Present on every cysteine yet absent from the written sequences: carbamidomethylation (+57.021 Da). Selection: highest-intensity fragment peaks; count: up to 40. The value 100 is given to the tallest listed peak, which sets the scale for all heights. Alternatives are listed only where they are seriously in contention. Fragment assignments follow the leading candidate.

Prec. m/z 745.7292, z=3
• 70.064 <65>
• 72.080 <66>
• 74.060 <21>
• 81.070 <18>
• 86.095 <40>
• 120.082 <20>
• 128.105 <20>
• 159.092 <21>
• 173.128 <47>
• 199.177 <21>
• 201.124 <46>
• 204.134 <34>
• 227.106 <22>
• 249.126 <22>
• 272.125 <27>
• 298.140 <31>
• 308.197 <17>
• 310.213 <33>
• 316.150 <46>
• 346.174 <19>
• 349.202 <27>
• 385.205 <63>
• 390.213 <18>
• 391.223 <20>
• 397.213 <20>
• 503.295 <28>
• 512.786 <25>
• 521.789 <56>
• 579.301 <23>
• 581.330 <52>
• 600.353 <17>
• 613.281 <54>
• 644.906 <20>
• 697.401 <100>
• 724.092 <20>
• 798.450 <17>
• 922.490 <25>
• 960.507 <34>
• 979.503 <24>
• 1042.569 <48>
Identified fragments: y1²⁺ (74.06), y2 (204.13), y3 (390.21), y4 (503.30), y5 (600.35), y6 (697.40), y6²⁺ (349.20), y7 (798.45), y9 (1042.57), y9²⁺ (521.79), y10²⁺ (579.30), y18²⁺ (960.51), b2 (201.12), b3 (316.15), b6 (613.28), b9 (922.49), b10 (979.50), y9-H2O²⁺ (512.79), b3-H2O (298.14), a2 (173.13), GVD internal (272.13), PPL internal (308.20), PVI internal (310.21), PFT internal (346.17), IGVD internal (385.21), PVIGVD internal (581.33), imm P (70.06), imm V (72.08), imm L/I (86.10), imm F (120.08), imm W (159.09)
Proposed peptide: SLDPEAPVIGVDPFTPPLWGK (secure)
Mods: none | Elemental formula: C106H159N23O30 | Calculated mass: 2234.1623 Da | Share of listed intensity explained: 86% | Termini: one end was not made by the enzyme | Residues whose order the peaks leave open: S1-L2, P4-A6, P7-I9, P13-F14

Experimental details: This sample is of Haloferax mediterranei ATCC 33500 origin. Conditions of this sample: strain: R-4 (ATCC 33500); material: membrane fraction (detergent micelles); genotype: wild type; treatment: anaerobic with 50 mM nitrate (denitrifying); time: 6 days anaerobic incubation; medium: 20% salt water with 0.5% yeast extract; extract: Triton X-100 solubilised membrane proteins; method: reversed-phase peptide LC, positive ESI QTOF, Auto MS/MS. Protease used: trypsin. The method of fragmentation was CID.